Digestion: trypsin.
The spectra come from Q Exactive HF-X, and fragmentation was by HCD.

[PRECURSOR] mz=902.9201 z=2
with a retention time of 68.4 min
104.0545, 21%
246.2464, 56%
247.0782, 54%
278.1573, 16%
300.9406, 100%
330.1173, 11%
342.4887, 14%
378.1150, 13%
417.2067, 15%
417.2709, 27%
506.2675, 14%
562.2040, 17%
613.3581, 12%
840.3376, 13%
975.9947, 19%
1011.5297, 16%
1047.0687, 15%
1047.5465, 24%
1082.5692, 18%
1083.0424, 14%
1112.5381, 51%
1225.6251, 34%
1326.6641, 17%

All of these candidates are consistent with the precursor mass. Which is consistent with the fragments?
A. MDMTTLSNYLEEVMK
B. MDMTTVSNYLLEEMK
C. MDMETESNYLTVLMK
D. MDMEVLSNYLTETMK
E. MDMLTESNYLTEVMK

Result: A, MDMTTLSNYLEEVMK.

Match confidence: 99%
Ions assigned: imm(M) (104.0545), b2 (247.0782), y2 (278.1573), b3 (378.1150), y4 (506.2675), b5-H2O (562.2040), y9 (1112.5381), y10 (1225.6251), y11 (1326.6641)